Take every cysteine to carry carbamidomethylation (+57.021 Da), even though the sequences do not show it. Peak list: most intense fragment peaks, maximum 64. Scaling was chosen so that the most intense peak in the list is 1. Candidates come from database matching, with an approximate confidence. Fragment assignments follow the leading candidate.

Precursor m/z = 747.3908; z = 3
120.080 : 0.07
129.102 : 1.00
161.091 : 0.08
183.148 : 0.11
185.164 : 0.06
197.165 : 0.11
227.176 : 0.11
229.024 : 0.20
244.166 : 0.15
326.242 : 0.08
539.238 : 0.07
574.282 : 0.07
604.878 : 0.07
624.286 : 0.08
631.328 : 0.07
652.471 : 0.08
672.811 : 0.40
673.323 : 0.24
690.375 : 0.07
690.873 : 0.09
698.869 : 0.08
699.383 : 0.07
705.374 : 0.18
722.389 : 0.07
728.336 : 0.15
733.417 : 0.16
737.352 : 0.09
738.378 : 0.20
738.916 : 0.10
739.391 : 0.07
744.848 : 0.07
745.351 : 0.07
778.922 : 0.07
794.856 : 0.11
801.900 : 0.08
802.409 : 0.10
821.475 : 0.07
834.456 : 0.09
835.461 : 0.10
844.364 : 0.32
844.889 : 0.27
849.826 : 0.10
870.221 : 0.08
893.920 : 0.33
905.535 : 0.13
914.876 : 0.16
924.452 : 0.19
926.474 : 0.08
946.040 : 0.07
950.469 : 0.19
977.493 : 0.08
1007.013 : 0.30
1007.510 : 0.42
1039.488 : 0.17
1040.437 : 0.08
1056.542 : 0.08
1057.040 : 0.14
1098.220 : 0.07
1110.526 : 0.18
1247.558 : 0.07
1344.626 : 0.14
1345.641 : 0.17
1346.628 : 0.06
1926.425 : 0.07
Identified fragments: 539.24 = y4+, 738.38 = y6+, 924.45 = y7+, 1039.49 = y8+, 1110.53 = y9+, 1247.56 = y10+, 624.29 = y10++, 1344.63 = y11+, 672.81 = y11++, 737.35 = y12++, 794.86 = y13++, 893.92 = y15++, 950.47 = y16++, 1007.01 = y17++, 1056.54 = y18++, 652.47 = b6+, 728.34 = y12-H2O++, 778.92 = b14-NH3++, 326.24 = int. VLL, 120.08 = imm(F), 1007.51 = y17++ M+1, 1057.04 = y18++ M+1, 1345.64 = y11+ M+1
ID: KVLLVVDEPHADWAKCFRG, probability 99%
Precursor mass error: -3.0 ppm | Share of listed intensity explained: 42% | Bonds covered: 13 of 18 | Source protein: Synapsin-2 (SYN2, Q92777) | Location: 114-132 | Organism: Homo sapiens | Neutral mass: 2239.151 Da | Residues whose order the peaks leave open: A14-K15, C16-G19

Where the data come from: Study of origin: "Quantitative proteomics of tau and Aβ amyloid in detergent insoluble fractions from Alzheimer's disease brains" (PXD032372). Organism of origin: Homo sapiens. Sample conditions: material: frontal cortex; clinical group: Alzheimer's disease. Enzyme: Lys-N. The fragmentation method was HCD, and the measurements were made on Orbitrap Eclipse.